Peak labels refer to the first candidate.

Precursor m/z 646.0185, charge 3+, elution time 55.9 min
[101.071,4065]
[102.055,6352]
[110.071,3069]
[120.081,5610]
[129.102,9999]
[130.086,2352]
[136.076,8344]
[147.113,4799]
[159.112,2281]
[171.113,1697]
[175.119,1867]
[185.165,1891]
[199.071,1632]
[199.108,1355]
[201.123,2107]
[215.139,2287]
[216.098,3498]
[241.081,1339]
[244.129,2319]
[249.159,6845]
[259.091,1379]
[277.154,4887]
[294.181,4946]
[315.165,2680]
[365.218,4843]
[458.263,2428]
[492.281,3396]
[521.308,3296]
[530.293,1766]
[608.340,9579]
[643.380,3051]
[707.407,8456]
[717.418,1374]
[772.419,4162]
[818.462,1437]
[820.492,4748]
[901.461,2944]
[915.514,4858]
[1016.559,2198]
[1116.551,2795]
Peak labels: y1 (147.113) | y2 (294.181) | y3 (365.218) | y5 (521.308) | y6 (608.340) | y7 (707.407) | y8 (820.492) | b6 (530.293) | b7 (643.380) | b8 (772.419) | b9 (901.461) | b11 (1116.551) | y1-H2O (129.102) | y1-NH3 (130.086) | y2-NH3 (277.154) | VA internal (171.113) | VT internal (201.123) | SQ internal (216.098) | EE-H2O internal (241.081) | VSG internal (244.129) | EE internal (259.091) | VTGG internal (315.165) | immonium Q (101.071) | immonium E (102.055) | immonium F (120.081)
Putative peptide: KVTGGSLEESQLVSGVAFK [very strong, 99%]
Formula: C85H142N22O29; Intensity explained: 70%; Backbone bonds with an ion: 11 of 18; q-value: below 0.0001; Source protein: T-complex protein 1 subunit eta (CCT7, Q9VHL2); Residues: 198-216; Taxon: Drosophila melanogaster; Neutral mass: 1935.034 Da; Stretches of unproven order: K1-S6, S10-Q11, G15-V16

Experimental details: The specimen is from Drosophila melanogaster. The digestion used trypsin. Mass spectrometer Q Exactive, fragmentation HCD.